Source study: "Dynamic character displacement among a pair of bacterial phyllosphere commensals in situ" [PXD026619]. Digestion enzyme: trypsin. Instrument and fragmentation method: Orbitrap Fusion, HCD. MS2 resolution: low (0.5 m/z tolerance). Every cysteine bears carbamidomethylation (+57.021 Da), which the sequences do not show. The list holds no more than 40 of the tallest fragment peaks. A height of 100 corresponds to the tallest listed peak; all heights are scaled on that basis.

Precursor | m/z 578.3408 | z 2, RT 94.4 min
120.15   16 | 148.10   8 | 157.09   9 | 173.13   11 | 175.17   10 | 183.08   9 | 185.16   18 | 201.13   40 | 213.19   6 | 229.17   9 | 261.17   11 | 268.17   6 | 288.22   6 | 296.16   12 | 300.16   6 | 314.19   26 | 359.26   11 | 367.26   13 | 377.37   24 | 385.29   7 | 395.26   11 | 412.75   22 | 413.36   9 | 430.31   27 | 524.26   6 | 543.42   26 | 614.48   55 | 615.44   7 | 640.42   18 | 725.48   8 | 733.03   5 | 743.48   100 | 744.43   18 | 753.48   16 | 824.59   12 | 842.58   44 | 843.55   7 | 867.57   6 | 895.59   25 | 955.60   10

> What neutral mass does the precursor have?
That works out to 1154.667 Da: (m/z − 1.00728) × 2.

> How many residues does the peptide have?
Its length is 11 residues.

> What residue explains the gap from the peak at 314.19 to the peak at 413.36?
The gap comes to 99.17. The residue that fits is valine (V), residue mass 99.07.

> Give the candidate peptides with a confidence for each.
#1 EALVEALAALR, probability 0.99

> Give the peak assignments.
y1-H2O	157.09
a2	173.13
y1	175.17
b2-H2O	183.08
b2	201.13
y2	288.22
b3-H2O	296.16
b3	314.19
y3	359.26
a4	385.29
b4-H2O	395.26
y8-H2O++	412.75
b4	413.36
y4	430.31
b5-H2O	524.26
y5	543.42
y6	614.48
y6 iso1	615.44
y7-H2O	725.48
y7	743.48
y7 iso1	744.43
y8-H2O	824.59
y8	842.58
y8 iso1	843.55
y9	955.60

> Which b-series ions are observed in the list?
b2, b3 and b4.

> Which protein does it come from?
Pantothenate synthetase (panC, A0ABU5LU38, Sphingomonas sanguinis), residues 8 to 18.

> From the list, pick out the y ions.
y1, y2, y3, y4, y5, y6, y7, y8 and y9.